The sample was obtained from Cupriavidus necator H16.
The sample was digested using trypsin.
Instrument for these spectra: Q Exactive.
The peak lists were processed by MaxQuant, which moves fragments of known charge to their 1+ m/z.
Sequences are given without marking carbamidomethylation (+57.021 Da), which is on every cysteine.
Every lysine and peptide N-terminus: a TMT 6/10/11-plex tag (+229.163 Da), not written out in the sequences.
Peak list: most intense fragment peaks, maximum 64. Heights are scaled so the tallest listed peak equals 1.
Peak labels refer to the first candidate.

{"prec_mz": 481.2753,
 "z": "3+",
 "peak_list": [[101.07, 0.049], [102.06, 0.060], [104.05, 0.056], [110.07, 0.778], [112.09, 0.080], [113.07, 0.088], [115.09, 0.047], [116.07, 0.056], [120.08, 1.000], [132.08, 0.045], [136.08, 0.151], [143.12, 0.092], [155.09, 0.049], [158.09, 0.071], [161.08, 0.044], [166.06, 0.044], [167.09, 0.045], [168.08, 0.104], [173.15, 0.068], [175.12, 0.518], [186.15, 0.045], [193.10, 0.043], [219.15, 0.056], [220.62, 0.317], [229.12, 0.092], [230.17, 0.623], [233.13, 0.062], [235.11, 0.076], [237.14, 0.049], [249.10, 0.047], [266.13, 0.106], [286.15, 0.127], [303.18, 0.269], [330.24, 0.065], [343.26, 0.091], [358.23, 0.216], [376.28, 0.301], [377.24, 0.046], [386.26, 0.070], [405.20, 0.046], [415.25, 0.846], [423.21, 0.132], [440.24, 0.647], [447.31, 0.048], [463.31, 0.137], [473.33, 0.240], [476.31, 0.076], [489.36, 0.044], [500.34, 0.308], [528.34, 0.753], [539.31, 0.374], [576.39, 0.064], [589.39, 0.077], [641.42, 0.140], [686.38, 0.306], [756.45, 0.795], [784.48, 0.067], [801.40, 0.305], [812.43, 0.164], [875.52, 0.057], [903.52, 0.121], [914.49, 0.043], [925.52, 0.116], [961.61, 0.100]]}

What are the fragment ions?
m/z 175.12: y1 +R
m/z 303.18: y2 +Q
m/z 440.24: y3 +H
m/z 220.62: y3^2+
m/z 539.31: y4 +V
m/z 686.38: y5 +F
m/z 801.40: y6 +D
m/z 914.49: y7 +L
m/z 358.23: b1 +Q
m/z 415.25: b2 +G
m/z 528.34: b3 +L
m/z 641.42: b4 +L
m/z 756.45: b5 +D
m/z 903.52: b6 +F
m/z 158.09: y1-NH3
m/z 286.15: y2-NH3
m/z 423.21: y3-NH3
m/z 330.24: a1
m/z 500.34: a3
m/z 875.52: a6
m/z 229.12: int. LD
m/z 237.14: int. VH
m/z 266.13: int. HQ
m/z 101.07: Q immonium
m/z 110.07: H immonium
m/z 112.09: R-NH3 immonium
m/z 120.08: F immonium
m/z 230.17: cleaved tag

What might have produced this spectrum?
QGLLDFVHQR (secure, 99%)